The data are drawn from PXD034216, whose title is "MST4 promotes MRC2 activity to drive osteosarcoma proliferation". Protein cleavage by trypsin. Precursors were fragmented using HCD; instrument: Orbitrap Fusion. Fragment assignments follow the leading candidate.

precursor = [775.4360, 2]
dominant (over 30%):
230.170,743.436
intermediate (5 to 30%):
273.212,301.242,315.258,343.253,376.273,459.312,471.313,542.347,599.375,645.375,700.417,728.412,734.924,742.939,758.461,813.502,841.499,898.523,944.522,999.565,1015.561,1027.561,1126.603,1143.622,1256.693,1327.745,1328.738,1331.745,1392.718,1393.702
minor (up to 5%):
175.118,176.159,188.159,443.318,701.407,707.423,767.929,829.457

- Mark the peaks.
  * 230.170 = whole tag
* 315.258 = a1
* 343.253 = b1
* 376.273 = y1
* 443.318 = a2
* 459.312 = y2-CH4SO
* 471.313 = b2
* 542.347 = b3
* 599.375 = b4
* 645.375 = y4-CH4SO
* 700.417 = a5
* 728.412 = b5
* 743.436 = precursor-CH4SO²⁺
* 758.461 = y5-CH4SO
* 813.502 = a6
* 841.499 = b6
* 898.523 = b7
* 944.522 = y7-CH4SO
* 999.565 = a8
* 1015.561 = y8-CH4SO
* 1027.561 = b8
* 1143.622 = y9-CH4SO

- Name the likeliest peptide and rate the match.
  * (tmt)-IQAGEIGEM(ox)K(tmt) (99%)